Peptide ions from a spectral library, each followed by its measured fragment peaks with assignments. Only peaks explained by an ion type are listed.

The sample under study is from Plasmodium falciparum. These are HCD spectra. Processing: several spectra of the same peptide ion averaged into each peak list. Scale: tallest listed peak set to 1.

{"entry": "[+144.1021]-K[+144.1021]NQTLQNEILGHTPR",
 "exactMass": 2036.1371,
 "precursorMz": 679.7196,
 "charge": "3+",
 "MZ": [1164.617, 1147.593, 1036.557, 1001.602, 922.512, 904.502, 873.541, 855.531, 793.469, 760.458, 674.047, 673.714, 670.880, 659.413, 622.846, 614.333, 574.300, 567.300, 558.324, 549.812, 531.350, 510.279, 501.304, 492.793, 437.274, 428.269, 409.220, 380.732, 373.220, 371.726, 340.697, 330.208, 272.172, 255.643, 195.088, 175.119, 145.108, 110.071],
 "rel": [0.09, 0.08, 0.22, 0.08, 0.14, 0.06, 0.16, 0.05, 0.37, 0.09, 0.24, 0.12, 0.08, 0.12, 1.00, 0.21, 0.08, 0.86, 0.56, 0.12, 0.05, 0.15, 0.59, 0.05, 0.24, 0.10, 0.05, 0.36, 0.17, 0.48, 0.07, 0.26, 0.18, 0.06, 0.05, 0.15, 0.16, 0.19],
 "annotation": ["y10", "y10-NH3", "y9", "b6", "y8", "y8-H2O", "b5", "b5-H2O", "y7", "b4", "precursor-NH3+++", "precursor-H2O+++", "b9-NH3++", "b3", "b8++", "b8-NH3++", "y10-NH3++", "y5", "b7++", "b7-NH3++", "b2", "y4", "b6++", "b6-NH3++", "b5++", "b5-H2O++", "internal LGHT", "b4++", "y3", "b4-H2O++", "y6++", "b3++", "y2", "y4++", "internal GH", "y1", "intact tag", "Imm-H"]}
Est. probability: 0.99

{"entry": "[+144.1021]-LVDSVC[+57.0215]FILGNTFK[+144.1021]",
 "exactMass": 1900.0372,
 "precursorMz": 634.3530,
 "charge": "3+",
 "MZ": [965.490, 823.485, 818.423, 710.397, 693.373, 692.385, 658.390, 653.377, 640.383, 559.323, 539.335, 472.289, 438.286, 291.216, 145.109, 133.043],
 "rel": [0.14, 0.31, 0.44, 0.50, 0.17, 0.06, 0.16, 0.14, 0.11, 0.26, 0.12, 0.15, 0.36, 1.00, 0.18, 0.14],
 "annotation": ["b7", "y6", "b6", "y5", "y5-NH3", "y5-H2O", "b5", "y4", "b5-H2O", "b4", "y3", "b3", "y2", "y1", "intact tag", "Imm-C(cam)"]}
Est. probability: 0.99

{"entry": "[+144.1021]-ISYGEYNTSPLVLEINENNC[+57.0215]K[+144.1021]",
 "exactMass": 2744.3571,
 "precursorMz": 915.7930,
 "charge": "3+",
 "MZ": [1277.628, 1164.549, 1159.544, 1141.537, 1072.511, 1055.490, 1035.508, 971.464, 922.422, 857.418, 808.380, 790.367, 694.356, 679.337, 565.287, 508.290, 451.248, 310.214, 291.216, 278.115, 244.094, 243.135, 229.094, 228.135, 226.083, 216.099, 215.140, 211.145, 200.140, 198.088, 183.150, 145.108, 136.076, 102.055],
 "rel": [0.15, 0.22, 0.24, 0.40, 0.13, 0.14, 0.30, 0.35, 0.58, 0.36, 0.23, 0.14, 0.66, 0.30, 0.16, 0.14, 0.31, 0.31, 0.98, 0.17, 0.28, 0.16, 0.41, 0.35, 0.16, 0.25, 0.18, 0.57, 0.16, 0.21, 0.47, 0.28, 1.00, 0.18],
 "annotation": ["y9", "y8", "b9", "b9-H2O", "b8", "b8-NH3", "y7", "b7", "y6", "b6", "y5", "y5-H2O", "b5", "y4", "y3", "b3", "y2", "internal PLV", "y1", "internal YN", "internal NE", "internal LE", "internal NN", "internal IN", "internal NE-H2O", "internal NT", "internal LE-CO", "internal PL", "internal IN-CO", "internal NT-H2O", "internal PL-CO", "intact tag", "Imm-Y", "Imm-E"]}
Est. probability: 0.99

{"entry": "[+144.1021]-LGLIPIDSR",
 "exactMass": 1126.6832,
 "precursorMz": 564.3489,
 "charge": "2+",
 "MZ": [870.506, 866.550, 813.487, 700.400, 587.316, 570.289, 569.305, 541.385, 513.390, 428.300, 413.204, 400.305, 377.179, 360.153, 326.172, 315.216, 262.151, 258.194, 245.125, 244.141, 230.199, 211.144, 183.149, 175.119, 158.093, 157.109, 145.109],
 "rel": [0.39, 0.13, 0.05, 0.20, 0.70, 0.11, 0.02, 0.52, 0.17, 0.63, 0.01, 0.54, 0.04, 0.04, 0.06, 0.11, 1.00, 0.09, 0.12, 0.06, 0.05, 0.03, 0.06, 0.18, 0.12, 0.03, 0.20],
 "annotation": ["y8", "b7", "y7", "y6", "y5", "y5-NH3", "y5-H2O", "b4", "a4", "b3", "internal PIDS", "a3", "y3", "y3-NH3", "internal PID", "b2", "y2", "b1", "y2-NH3", "y2-H2O", "a1", "internal IP", "internal IP-CO", "y1", "y1-NH3", "y1-H2O", "intact tag"]}
Est. probability: 0.99

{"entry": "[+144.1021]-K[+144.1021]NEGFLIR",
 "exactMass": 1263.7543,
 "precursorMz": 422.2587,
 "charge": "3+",
 "MZ": [848.462, 734.419, 717.414, 716.417, 605.377, 548.357, 489.286, 432.745, 416.586, 416.256, 401.287, 359.209, 330.700, 266.178, 175.119, 145.108],
 "rel": [0.35, 0.16, 0.27, 0.17, 1.00, 0.27, 0.18, 0.36, 0.22, 0.19, 0.28, 0.53, 0.29, 0.21, 0.40, 0.92],
 "annotation": ["y7", "y6", "b4", "y6-H2O", "y5", "y4", "b6++", "b5++", "precursor-NH3+++", "precursor-H2O+++", "y3", "b4++", "b3++", "b2++", "y1", "intact tag"]}
Est. probability: 0.99

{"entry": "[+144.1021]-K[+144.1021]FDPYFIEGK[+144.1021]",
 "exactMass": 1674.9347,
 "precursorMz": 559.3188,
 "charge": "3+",
 "MZ": [939.518, 737.432, 679.402, 590.363, 477.279, 459.268, 348.236, 340.204, 291.216, 282.691, 209.156, 145.109, 136.076],
 "rel": [0.09, 0.16, 0.63, 0.37, 0.44, 0.28, 0.50, 1.00, 0.65, 0.08, 0.13, 0.49, 0.10],
 "annotation": ["b5", "y5", "b3", "y4", "y3", "y3-H2O", "y2", "b3++", "y1", "b2++", "b1++", "intact tag", "Imm-Y"]}
Est. probability: 0.99